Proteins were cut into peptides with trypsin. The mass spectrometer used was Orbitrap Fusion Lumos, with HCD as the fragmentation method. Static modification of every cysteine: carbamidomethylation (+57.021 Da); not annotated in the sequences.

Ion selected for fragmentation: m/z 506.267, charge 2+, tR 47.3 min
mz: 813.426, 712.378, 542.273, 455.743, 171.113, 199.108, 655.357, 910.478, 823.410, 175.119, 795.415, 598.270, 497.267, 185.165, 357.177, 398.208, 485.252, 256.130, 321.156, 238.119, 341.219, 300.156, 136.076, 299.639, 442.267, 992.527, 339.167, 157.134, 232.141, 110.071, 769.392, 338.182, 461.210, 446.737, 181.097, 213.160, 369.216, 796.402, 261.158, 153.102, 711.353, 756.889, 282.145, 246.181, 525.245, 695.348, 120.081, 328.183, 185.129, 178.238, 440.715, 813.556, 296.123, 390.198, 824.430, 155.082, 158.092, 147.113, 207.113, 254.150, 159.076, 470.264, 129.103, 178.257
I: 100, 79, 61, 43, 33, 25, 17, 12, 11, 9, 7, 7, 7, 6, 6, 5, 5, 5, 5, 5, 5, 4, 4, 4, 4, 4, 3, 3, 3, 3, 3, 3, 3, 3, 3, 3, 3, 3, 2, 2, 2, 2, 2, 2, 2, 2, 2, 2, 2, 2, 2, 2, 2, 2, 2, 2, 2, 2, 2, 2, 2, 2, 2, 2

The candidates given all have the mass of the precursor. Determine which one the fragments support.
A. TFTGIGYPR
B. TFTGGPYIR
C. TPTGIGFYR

Candidate C. Matched b and y ions per candidate: 3 for A, 3 for B and 14 for C.

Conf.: secure, 99%
Annotation: y1 175.119; y2 338.182; y3 485.252; y4 542.273; y5 655.357; y5^2 328.183; y6 712.378; y7 813.426; y8 910.478; y8^2 455.743; b2 199.108; b3 300.156; b4 357.177; b5 470.264; y1-NH3 158.092; y2-NH3 321.156; y4-NH3 525.245; y6-NH3 695.348; y7-H2O 795.415; y7-NH3 796.402; y7-H2O^2 398.208; y8-H2O^2 446.737; b2-H2O 181.097; b3-H2O 282.145; b4-H2O 339.167; a2 171.113; a5 442.267; precursor-H2O^2 497.267; internal TG 159.076; internal PTG-H2O 238.119; internal PTG 256.130; internal PTGI 369.216; immonium F 120.081; immonium Y 136.076
Probable second peptide in the scan: VLALDPGHQTPALIHNDGR, 4+, precursor 506.77. Ions: b2 213.160; y2 232.141; y4 461.210; y5 598.270; y6 711.353; y9 992.527